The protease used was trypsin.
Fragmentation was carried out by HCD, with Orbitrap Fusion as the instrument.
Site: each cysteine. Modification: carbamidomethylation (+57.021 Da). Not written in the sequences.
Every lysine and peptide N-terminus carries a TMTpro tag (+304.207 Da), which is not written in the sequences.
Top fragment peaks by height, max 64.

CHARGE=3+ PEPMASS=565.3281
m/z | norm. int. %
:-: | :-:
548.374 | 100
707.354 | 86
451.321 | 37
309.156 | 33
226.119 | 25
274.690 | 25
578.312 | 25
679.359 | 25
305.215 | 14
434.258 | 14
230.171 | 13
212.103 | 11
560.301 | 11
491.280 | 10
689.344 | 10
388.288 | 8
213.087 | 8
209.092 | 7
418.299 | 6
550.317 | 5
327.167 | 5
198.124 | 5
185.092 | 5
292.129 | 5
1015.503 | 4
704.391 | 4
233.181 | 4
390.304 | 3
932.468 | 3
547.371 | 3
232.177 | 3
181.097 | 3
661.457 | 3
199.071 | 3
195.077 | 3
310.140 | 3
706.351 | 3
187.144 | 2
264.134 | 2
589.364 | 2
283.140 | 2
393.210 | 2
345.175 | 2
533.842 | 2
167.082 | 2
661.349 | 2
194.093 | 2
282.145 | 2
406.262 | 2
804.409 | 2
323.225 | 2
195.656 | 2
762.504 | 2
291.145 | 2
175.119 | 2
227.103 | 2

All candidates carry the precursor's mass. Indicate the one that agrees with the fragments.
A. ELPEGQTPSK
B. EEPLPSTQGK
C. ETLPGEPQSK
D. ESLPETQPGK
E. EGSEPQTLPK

E, EGSEPQTLPK. Series b and y, matched ions: 2 for A, 2 for B, 2 for C, 2 for D and 11 for E.

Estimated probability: 99%
Fragment annotation: 548.374 [y2] | 707.354 [b4] | 451.321 [y1] | 309.156 [internal PQT-H2O] | 226.119 [internal PQ] | 274.690 [y2++] | 578.312 [b3] | 679.359 [a4] | 305.215 [tag ion] | 434.258 [b1] | 560.301 [b3-H2O] | 491.280 [b2] | 689.344 [b4-H2O] | 209.092 [internal EP-H2O] | 550.317 [a3] | 327.167 [internal PQT] | 198.124 [internal PQ-CO] | 1015.503 [b7-H2O] | 932.468 [b6] | 661.457 [y3] | 406.262 [a1] | 804.409 [b5] | 762.504 [y4] | 227.103 [internal EP]